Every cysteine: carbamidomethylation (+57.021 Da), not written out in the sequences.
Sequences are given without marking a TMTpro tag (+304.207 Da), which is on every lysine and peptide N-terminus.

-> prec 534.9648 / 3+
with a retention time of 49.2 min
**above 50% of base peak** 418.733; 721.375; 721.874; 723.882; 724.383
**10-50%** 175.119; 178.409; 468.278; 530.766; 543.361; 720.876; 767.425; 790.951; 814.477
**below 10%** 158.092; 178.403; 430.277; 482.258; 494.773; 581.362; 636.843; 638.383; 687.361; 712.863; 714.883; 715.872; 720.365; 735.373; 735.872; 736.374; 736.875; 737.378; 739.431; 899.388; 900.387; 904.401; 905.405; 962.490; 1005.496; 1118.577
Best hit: YIGEVGDIVVGR, carrying a sodium ion in place of a proton (+21.982 Da) at an undetermined site
Reliability: 90%
Organism: Homo sapiens
Fragment matches: 418.73: y8²⁺, 543.36: y5, 767.43: b4, 175.12: y1, 468.28: b1, 720.37: y7-NH3, 1005.50: y10-NH3, 638.38: b3, 739.43: a4, 1118.58: y11-NH3, 430.28: y4, 581.36: b2, 158.09: y1-NH3

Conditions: The sample material stems from Homo sapiens. The digestion used trypsin. Recorded with HCD fragmentation (instrument: Orbitrap Fusion Lumos).